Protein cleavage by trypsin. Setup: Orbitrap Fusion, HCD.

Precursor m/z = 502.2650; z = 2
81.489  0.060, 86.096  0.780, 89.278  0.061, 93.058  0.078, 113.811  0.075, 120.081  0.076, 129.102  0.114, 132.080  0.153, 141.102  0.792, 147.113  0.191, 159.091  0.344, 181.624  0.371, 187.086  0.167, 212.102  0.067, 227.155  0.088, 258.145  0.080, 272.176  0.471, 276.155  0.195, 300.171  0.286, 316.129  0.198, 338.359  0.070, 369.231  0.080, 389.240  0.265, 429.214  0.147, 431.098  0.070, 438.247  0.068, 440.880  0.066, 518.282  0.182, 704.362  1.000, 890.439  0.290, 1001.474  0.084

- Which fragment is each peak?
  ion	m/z
imm. L/I	86.096
y1-H2O	129.102
y1	147.113
imm. W	159.091
y2-H2O	258.145
a2	272.176
y2	276.155
b2	300.171
int WE	316.129
y3	389.240
int WEL	429.214
y4	518.282
y5	704.362
y6	890.439

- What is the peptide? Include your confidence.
  LWWELEK
Estimated probability: 0.99

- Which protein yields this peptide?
  Nuclear pore complex protein NUP160 (NUP160, Q9C811), residues 1447 to 1453; it is shared, with other genes numbering 5.